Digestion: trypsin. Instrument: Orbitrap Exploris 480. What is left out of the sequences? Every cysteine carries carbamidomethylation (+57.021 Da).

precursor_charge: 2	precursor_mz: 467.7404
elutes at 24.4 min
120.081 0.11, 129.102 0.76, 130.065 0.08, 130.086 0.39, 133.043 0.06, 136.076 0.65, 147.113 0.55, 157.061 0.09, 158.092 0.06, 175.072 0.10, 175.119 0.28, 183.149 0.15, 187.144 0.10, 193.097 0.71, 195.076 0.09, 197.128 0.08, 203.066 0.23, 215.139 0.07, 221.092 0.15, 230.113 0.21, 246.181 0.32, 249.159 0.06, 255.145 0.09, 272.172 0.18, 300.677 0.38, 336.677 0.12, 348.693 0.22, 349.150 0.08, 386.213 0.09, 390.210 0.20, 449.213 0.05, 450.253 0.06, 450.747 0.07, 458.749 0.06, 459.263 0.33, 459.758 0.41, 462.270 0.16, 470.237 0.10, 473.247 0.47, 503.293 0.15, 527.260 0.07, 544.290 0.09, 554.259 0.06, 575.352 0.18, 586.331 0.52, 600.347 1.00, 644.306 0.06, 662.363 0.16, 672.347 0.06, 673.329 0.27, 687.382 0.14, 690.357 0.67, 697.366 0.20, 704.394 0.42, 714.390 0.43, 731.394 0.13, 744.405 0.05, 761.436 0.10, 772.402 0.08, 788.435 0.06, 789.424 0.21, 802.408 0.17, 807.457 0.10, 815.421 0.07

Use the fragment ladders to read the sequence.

For the precursor at m/z 467.7404 in charge state 2+, the neutral mass is 933.466 Da.

y fragments, read from the C-terminus, starting with one water and one proton (19.018):
y1 175.119: +156.101 = R
y2 272.172: +97.053 = P
y3 386.213: +114.041 = N
y4 473.247: +87.034 = S
y5 586.331: +113.084 = L/I
y6 714.390: +128.059 = Q
Intact peptide (MH+) less the final y ion: 220.08 = maybe G + Y; order not shown

The b series goes from the N-terminus, and its starting value is a proton (1.007):
b2 221.092: +220.085 = maybe G + Y; order not shown
b3 349.150: +128.058 = Q

What the steps support is <220.085>QLSNPR; they leave the rest open. L is written for L/I.

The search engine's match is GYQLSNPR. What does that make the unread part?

Gap 220.085 -> GY (220.085)
Whole peptide: calculated 933.467 Da, measured 933.466.

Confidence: confident
Fragment assignments: y1 (175.12) | y2 (272.17) | y3 (386.21) | y4 (473.25) | y5 (586.33) | y6 (714.39) | b2 (221.09) | b3 (349.15) | y1-NH3 (158.09) | y2-NH3 (255.15) | y6-NH3 (697.37) | y6-H2O 2+ (348.69) | a2 (193.10) | imm. Y (136.08)